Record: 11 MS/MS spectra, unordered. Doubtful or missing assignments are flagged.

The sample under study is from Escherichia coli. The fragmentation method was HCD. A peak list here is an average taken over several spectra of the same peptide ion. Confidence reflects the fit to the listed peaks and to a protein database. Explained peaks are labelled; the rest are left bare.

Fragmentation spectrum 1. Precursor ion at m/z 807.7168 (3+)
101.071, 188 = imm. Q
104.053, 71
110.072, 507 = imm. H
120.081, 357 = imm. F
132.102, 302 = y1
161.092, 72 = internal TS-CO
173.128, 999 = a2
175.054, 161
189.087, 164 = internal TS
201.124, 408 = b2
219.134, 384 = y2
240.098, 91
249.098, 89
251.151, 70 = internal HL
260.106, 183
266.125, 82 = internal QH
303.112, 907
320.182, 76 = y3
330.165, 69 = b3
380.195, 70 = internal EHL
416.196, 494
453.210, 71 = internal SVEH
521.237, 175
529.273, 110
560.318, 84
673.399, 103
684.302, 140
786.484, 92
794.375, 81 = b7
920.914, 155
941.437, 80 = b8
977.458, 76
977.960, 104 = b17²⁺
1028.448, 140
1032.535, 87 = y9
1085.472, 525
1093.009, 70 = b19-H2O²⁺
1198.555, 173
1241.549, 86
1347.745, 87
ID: SLEQAQHFAN(deam)DFSVEHLFTSL (99%)
Mods: deamidation on N10
Molecular formula: C109H157N27O36
Calculated mass: 2420.1285 Da
Order not shown by the fragments: S1-L2, Q4-H7, A9-F12, S13-L17

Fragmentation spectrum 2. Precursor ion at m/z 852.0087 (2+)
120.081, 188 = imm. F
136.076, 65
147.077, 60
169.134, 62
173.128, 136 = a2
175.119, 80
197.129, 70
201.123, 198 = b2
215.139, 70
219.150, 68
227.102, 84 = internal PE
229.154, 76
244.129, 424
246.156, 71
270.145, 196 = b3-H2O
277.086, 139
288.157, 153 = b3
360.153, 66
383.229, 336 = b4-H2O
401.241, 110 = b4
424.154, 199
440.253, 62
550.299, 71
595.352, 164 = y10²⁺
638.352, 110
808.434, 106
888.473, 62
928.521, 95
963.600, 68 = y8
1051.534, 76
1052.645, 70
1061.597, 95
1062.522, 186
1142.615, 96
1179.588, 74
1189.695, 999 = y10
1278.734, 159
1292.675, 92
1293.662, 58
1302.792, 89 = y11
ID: SLSLLPESSLFILRK (90%)
Mods: none
Molecular formula: C79H135N19O22
Calculated mass: 1702.0029 Da
Order not shown by the fragments: S1-L2, P6-E7, S8-K15

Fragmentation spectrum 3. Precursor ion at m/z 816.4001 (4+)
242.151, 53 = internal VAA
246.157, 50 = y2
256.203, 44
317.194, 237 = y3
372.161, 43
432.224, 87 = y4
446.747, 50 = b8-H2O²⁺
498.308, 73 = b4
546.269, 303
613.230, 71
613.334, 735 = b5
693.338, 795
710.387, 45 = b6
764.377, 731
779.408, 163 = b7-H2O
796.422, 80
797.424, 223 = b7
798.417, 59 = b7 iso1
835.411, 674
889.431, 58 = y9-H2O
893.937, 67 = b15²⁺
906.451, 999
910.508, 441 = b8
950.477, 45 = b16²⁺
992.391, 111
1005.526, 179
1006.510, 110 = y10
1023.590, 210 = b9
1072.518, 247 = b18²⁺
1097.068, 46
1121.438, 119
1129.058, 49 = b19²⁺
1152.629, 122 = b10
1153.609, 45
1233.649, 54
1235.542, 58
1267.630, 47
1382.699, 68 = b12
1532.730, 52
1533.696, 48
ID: RVEIDPSLLEDDKEM(ox)LEDLVAAAFN(deam)DAAR (99%)
Mods: oxidation on M15 and deamidation on N25
Molecular formula: C139H224N36O52S
Calculated mass: 3261.5711 Da
Order not shown by the fragments: R1-I4, K13-M15, E17-D18, V20-N25, A28-R29

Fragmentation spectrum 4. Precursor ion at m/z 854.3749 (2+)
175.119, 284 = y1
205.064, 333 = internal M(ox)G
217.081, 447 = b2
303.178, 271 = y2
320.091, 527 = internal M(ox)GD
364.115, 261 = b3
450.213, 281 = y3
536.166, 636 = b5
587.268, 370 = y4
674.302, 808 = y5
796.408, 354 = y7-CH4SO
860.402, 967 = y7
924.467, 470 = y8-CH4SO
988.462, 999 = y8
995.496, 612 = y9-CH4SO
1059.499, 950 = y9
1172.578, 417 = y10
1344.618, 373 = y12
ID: SEM(ox)GDLAQSVSHM(ox)QR (99%)
Mods: oxidation on M3 and oxidation on M13
Molecular formula: C66H110N22O27S2
Calculated mass: 1706.7352 Da
Order not shown by the fragments: S1-E2, G4-D5, S9-V10

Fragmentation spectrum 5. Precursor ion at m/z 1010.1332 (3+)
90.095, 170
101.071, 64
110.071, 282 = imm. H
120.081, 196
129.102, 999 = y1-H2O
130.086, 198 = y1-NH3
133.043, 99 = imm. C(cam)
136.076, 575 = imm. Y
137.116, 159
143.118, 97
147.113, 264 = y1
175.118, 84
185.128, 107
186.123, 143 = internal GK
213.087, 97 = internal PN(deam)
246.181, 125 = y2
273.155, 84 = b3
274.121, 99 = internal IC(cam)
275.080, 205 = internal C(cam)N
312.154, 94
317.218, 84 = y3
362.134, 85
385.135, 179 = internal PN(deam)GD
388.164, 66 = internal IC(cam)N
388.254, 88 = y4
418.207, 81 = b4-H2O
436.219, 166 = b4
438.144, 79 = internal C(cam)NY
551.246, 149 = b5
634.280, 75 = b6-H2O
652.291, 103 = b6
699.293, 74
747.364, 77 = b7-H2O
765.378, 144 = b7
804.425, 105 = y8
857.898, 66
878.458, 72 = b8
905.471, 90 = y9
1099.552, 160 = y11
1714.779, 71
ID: SGKYDTIIC(cam)NYPN(deam)GDMVGHTGVMEAAVK (75%) or SGKYDTIIC(cam)N(deam)YPNGDMVGHTGVMEAAVK (15%)
The doubt is over which residue is modified.

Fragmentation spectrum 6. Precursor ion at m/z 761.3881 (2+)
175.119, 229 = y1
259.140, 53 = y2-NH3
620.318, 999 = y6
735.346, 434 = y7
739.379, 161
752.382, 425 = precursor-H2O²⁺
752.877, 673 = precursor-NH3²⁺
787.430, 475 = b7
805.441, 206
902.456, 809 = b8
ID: RTLTISDN(deam)GVGMTR (60%) or another sequence or form (40%)

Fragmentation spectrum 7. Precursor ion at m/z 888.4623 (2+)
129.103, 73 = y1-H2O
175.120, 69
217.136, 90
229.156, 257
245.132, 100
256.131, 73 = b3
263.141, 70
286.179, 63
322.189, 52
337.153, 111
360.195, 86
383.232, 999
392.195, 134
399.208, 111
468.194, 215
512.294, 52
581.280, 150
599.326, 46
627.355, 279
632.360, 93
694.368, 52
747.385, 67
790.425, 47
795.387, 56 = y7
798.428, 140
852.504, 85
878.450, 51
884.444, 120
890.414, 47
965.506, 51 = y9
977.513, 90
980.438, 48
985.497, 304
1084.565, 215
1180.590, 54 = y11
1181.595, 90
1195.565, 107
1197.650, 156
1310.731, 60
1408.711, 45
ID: SPALNISQGLGDDFTLK (90%)
Mods: none
Molecular formula: C78H126N20O27
Calculated mass: 1774.9101 Da
Order not shown by the fragments: S1-A3, L4-I6, S7-Q8, G9-L10, G11-K17

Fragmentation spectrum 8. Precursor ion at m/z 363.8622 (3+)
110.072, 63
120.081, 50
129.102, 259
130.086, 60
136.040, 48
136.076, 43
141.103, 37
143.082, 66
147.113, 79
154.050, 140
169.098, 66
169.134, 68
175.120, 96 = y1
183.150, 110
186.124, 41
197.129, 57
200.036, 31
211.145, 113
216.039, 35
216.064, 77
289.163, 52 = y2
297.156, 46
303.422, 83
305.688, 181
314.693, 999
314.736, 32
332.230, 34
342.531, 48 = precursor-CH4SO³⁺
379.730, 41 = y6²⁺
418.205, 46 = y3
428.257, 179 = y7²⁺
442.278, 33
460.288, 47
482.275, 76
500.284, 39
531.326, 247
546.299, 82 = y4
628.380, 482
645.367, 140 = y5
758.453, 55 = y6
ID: SM(ox)PLVKENR (99%)
Mods: oxidation on M2
Molecular formula: C45H80N14O15S
Calculated mass: 1088.5648 Da
Order not shown by the fragments: S1-M2

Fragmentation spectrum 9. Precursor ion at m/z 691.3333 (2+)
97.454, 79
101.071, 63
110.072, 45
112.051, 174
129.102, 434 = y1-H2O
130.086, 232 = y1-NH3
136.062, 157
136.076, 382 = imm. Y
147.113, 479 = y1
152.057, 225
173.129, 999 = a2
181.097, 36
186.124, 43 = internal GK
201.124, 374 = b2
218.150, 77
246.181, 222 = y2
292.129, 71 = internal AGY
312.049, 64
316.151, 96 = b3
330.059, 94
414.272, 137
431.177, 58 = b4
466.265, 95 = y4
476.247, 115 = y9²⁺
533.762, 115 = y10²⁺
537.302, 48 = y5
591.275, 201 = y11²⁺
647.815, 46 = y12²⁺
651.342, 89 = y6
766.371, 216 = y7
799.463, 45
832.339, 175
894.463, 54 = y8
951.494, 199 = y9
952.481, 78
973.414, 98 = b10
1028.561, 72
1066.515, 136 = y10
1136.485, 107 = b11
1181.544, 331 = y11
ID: SLDDGKDNAGYVK (99%)
Mods: none
Molecular formula: C58H92N16O23
Calculated mass: 1380.6521 Da
Order not shown by the fragments: none

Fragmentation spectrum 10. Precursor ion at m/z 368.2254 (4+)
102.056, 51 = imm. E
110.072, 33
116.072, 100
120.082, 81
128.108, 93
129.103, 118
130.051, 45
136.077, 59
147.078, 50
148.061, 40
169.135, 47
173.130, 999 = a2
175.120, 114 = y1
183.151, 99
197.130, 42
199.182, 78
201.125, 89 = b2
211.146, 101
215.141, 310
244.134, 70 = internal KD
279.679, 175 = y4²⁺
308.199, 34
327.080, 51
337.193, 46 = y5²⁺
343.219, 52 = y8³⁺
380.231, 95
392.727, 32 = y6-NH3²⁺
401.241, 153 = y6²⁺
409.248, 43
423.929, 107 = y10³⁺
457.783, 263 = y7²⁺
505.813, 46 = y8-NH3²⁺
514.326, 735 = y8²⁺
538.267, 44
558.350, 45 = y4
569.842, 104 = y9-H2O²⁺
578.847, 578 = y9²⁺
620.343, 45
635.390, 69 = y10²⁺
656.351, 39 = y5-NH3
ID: SILELLKDINRR (99%)
Mods: none
Molecular formula: C64H116N20O19
Calculated mass: 1468.8726 Da
Order not shown by the fragments: S1-I2, I9-R11

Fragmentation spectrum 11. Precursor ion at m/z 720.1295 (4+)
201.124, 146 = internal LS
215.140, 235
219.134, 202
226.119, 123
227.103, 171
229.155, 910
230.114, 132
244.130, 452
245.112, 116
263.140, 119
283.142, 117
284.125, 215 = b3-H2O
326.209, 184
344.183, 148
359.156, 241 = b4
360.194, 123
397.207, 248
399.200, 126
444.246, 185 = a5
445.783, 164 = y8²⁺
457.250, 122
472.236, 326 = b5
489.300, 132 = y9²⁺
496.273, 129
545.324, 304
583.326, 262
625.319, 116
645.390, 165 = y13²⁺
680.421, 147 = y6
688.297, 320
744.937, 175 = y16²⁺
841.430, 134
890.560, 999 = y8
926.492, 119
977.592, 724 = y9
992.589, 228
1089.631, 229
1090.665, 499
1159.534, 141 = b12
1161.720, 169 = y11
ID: SDVGLPVSSMADMVGAAGAALSPLAALLHR (90%)
Mods: none
Molecular formula: C124H209N35O39S2
Calculated mass: 2876.4888 Da
Order not shown by the fragments: S1-G4, P6-D12, M13-V14, G15-A17, G18-A19, A20-L21, P23-L24, A25-R30